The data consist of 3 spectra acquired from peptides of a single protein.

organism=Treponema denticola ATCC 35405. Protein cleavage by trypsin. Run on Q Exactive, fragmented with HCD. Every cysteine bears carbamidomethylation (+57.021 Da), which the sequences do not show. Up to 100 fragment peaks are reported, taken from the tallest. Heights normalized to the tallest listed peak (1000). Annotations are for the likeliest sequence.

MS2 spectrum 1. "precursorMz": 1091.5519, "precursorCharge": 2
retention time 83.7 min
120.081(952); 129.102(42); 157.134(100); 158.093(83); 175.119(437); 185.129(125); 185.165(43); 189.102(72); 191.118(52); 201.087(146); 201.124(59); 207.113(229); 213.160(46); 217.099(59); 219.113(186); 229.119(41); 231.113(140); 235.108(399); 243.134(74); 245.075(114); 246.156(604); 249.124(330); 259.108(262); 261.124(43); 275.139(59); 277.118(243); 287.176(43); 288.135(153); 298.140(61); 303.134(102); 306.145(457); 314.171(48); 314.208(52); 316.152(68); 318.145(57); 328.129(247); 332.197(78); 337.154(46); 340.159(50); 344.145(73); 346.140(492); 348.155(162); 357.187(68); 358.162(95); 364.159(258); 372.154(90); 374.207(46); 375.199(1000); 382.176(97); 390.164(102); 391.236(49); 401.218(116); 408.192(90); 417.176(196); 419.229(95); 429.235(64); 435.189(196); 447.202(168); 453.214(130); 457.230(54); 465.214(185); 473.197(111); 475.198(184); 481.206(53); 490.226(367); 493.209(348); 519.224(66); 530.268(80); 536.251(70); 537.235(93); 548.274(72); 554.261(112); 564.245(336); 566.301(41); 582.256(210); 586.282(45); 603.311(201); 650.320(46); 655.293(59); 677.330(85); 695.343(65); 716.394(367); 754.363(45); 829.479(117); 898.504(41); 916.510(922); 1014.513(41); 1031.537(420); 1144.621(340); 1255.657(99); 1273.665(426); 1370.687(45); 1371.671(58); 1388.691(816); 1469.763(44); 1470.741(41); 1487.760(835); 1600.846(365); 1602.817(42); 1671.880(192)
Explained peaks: 175.119: y_1 +R, 246.156: y_2 +A, 375.199: y_3 +E, 490.226: y_4 +D, 603.311: y_5 +I, 716.394: y_6 +L, 829.479: y_7 +I, 916.510: y_8 +S, 1031.537: y_9 +D, 1144.621: y_10 +I, 1273.665: y_11 +E, 1388.691: y_12 +D, 1487.760: y_13 +V, 1600.846: y_14 +I, 1671.880: y_15 +A, 277.118: b_2 +EF, 582.256: b_5 +SFA, 695.343: b_6 +I, 158.093: y_1-17, 357.187: y_3-18, 473.197: y_4-17, 586.282: y_5-17, 898.504: y_8-18, 1014.513: y_9-17, 1255.657: y_11-18, 1370.687: y_12-18, 1371.671: y_12-17, 1470.741: y_13-17, 259.108: b_2-18, 346.140: b_3-18, 493.209: b_4-18, 564.245: b_5-18, 677.330: b_6-18, 249.124: a_2, 554.261: a_5, 157.134: internal-AI-28, 185.129: internal-AI, 185.165: internal-IV-28, 191.118: internal-FA-28, 201.087: internal-EA, 201.124: internal-SI, 207.113: internal-FS-28, 213.160: internal-IV, 217.099: internal-FS-18, 219.113: internal-FA, 229.119: internal-ID, 235.108: internal-FS, 243.134: internal-EI, 245.075: internal-DE, 288.135: internal-SFA-18, 298.140: internal-IDS-18, 306.145: internal-SFA, 314.208: internal-SIL, 316.152: internal-IDS, 332.197: internal-FAI, 344.145: internal-VDE, 358.162: internal-DEI, 382.176: internal-FSF, 419.229: internal-SFAI, 429.235: internal-IDSI, 453.214: internal-FSFA, 457.230: internal-IVDE, 120.081: Imm-F
Sequence: EFSFAIVDEIDSILIDEAR
Reliability: confident, 99%
Competing matches: none

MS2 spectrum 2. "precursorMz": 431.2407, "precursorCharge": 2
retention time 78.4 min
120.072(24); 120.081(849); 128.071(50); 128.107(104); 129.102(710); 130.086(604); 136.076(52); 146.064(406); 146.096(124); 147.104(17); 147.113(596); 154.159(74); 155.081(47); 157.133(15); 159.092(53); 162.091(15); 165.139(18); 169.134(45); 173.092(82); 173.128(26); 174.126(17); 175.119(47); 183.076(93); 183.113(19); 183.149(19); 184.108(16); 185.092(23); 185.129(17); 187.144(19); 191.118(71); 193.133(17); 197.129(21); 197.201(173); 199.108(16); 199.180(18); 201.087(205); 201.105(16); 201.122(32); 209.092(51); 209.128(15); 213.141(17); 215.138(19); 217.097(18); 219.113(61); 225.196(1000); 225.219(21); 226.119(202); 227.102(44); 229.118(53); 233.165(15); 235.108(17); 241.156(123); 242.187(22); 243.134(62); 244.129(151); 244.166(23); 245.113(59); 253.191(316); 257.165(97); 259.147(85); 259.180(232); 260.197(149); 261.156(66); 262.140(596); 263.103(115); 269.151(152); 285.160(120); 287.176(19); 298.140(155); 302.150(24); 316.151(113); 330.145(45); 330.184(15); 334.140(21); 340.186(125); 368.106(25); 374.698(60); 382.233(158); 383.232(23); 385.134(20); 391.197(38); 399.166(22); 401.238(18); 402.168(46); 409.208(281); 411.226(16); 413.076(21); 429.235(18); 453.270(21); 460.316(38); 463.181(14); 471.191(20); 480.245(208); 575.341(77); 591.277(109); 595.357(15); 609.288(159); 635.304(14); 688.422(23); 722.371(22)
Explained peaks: 147.113: y_1 +K, 260.197: y_2 +I, 460.316: y_4 +SI, 575.341: y_5 +D, 688.422: y_6 +L, 402.168: b_3 +(ac)-MLD, 129.102: y_1-18, 130.086: y_1-17, 242.187: y_2-18, 471.191: b_4-18, 146.064: a_1, 259.147: a_2
Sequence: (ac)-MLDSIIK
Reliability: confident, 98%
Competing matches: none

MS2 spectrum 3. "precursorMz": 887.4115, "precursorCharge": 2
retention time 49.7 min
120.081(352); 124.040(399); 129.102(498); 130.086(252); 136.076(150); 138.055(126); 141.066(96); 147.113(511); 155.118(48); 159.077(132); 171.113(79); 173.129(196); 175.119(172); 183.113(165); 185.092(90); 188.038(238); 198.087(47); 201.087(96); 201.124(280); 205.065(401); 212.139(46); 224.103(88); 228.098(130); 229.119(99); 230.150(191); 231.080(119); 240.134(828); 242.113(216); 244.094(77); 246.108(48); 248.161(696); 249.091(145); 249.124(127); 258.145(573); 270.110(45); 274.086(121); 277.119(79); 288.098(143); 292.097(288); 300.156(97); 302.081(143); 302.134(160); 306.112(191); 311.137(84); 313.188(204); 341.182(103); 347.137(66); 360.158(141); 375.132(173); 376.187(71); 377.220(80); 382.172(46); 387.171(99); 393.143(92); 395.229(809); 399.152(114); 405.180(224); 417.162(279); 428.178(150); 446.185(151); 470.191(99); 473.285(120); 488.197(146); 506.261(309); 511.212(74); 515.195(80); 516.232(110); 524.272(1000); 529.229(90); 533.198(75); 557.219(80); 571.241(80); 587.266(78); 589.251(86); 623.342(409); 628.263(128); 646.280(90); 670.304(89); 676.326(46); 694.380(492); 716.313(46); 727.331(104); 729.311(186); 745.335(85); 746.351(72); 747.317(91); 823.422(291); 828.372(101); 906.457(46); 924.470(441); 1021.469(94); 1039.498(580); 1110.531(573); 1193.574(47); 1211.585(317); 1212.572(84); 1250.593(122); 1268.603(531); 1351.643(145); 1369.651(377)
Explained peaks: 147.113: y_1 +K, 248.161: y_2 +T, 395.229: y_3 +F, 524.272: y_4 +E, 623.342: y_5 +V, 694.380: y_6 +A, 823.422: y_7 +E, 924.470: y_8 +T, 1039.498: y_9 +D, 1110.531: y_10 +A, 1211.585: y_11 +T, 1268.603: y_12 +G, 1369.651: y_13 +T, 201.124: b_2 +LS, 258.145: b_3 +G, 405.180: b_4 +M(ox), 129.102: y_1-18, 130.086: y_1-17, 377.220: y_3-18, 506.261: y_4-18, 906.457: y_8-18, 1193.574: y_11-18, 1250.593: y_12-18, 1351.643: y_13-18, 676.326: y_13-18^2, 183.113: b_2-18, 240.134: b_3-18, 341.182: b_4-64, 387.171: b_4-18, 173.129: a_2, 230.150: a_3, 141.066: internal-TG-18, 159.077: internal-TG, 171.113: internal-AV, 201.087: internal-EA, 205.065: internal-GM(ox), 229.119: internal-VE, 231.080: internal-M(ox)T-18, 249.091: internal-M(ox)T, 249.124: internal-FT, 274.086: internal-SGM(ox)-18, 277.119: internal-EF, 292.097: internal-SGM(ox), 300.156: internal-EAV, 302.134: internal-TEA, 306.112: internal-GM(ox)T, 376.187: internal-VEF, 393.143: internal-SGM(ox)T, 417.162: internal-ADTE, 120.081: Imm-F
Sequence: LSGM(ox)TGTADTEAVEFTK
Reliability: confident, 99%
Competing matches: none

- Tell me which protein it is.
  Protein translocase subunit SecA (secA, Q73LG6).

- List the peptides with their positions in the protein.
  MLDSIIK (1-7), EFSFAIVDEIDSILIDEAR (202-220), LSGMTGTADTEAVEFTK (394-410).

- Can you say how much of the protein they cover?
  The peptides cover 43 of the 922 residues, i.e. 5%.